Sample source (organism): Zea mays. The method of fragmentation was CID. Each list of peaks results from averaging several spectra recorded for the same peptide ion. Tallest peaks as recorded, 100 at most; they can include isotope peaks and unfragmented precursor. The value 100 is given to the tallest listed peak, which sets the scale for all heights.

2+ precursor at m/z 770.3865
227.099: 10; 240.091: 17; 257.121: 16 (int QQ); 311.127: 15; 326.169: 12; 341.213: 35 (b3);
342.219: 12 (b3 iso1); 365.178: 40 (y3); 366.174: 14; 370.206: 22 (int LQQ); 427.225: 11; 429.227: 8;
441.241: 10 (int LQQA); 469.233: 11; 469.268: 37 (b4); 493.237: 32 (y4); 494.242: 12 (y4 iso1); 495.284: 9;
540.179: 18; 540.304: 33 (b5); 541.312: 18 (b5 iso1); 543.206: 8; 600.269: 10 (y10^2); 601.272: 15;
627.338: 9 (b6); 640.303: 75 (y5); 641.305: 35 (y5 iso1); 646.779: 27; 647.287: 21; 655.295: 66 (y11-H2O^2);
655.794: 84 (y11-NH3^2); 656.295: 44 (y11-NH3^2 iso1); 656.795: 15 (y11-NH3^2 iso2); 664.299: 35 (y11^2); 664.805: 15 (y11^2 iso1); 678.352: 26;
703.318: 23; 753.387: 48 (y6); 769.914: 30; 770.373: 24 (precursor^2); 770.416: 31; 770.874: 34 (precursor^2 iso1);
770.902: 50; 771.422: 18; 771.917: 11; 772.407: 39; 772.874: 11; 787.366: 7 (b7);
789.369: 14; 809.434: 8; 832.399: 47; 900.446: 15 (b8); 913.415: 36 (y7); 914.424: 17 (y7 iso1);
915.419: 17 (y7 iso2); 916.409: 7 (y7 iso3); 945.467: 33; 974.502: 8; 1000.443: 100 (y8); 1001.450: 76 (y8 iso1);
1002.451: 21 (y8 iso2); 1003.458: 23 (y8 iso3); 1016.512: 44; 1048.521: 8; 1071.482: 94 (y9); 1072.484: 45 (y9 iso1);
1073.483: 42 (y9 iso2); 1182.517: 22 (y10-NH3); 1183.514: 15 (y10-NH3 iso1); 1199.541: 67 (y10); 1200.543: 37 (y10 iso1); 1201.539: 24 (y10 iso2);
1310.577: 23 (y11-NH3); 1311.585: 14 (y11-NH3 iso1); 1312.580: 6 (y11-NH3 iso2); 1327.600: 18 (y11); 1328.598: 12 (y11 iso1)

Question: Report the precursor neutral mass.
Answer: Applying (m/z − 1.00728) × 2 yields 1538.758 Da.

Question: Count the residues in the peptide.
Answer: Peptide length = 13 residues.

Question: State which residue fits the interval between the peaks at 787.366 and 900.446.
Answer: The match is leucine or isoleucine (L/I): gap 113.080, residue mass 113.084.

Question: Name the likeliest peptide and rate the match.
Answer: VLQQASC(cam)IFQSMK (0.99)

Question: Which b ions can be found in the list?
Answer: b3, b4, b5, b6, b7 and b8.

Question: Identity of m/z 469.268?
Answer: That peak, m/z 469.268, is b4: the first 4 residues (VLQQ), charge 1+.

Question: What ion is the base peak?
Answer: The m/z 1000.443 peak is y8, meaning the last 8 residues (SCIFQSMK), charge 1+.